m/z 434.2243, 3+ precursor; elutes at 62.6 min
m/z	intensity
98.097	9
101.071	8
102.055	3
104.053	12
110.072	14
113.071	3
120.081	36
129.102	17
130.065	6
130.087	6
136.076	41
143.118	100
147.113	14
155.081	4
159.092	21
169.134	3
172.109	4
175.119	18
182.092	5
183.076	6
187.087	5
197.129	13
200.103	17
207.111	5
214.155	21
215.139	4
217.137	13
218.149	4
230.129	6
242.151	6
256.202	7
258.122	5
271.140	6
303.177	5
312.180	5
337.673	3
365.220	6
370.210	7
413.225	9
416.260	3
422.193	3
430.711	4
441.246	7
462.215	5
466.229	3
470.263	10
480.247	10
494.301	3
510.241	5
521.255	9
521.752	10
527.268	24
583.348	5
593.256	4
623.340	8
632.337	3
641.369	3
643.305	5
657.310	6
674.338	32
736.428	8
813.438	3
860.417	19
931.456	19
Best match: (cam)-LAQAWFNTHR (70%) or something unlisted (30%)
Measured neutral mass: 1299.651 Da
Ion assignments: 175.119 (y1), 312.180 (y2), 413.225 (y3), 527.268 (y4), 674.338 (y5), 337.673 (y5^2+), 860.417 (y6), 430.711 (y6^2+), 931.456 (y7), 466.229 (y7^2+), 242.151 (b2), 370.210 (b3), 441.246 (b4), 510.241 (y4-NH3), 657.310 (y5-NH3), 521.255 (y8-H2O^2+), 521.752 (y8-NH3^2+), 143.118 (a1), 214.155 (a2), 172.109 (int AQ-CO), 200.103 (int AQ), 230.129 (int AW-CO), 258.122 (int AW), 271.140 (int AQA), 101.071 (Imm-Q), 110.072 (Imm-H), 120.081 (Imm-F), 159.092 (Imm-W)

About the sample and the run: The sample comes from Homo sapiens. Recorded for this sample: material: anti-Flag immunoprecipitate from whole-cell lysate; extract: Flag affinity pull-down, SDS-PAGE gel bands. Protease for the digest: trypsin. Instrument = Q Exactive HF; fragmentation = HCD.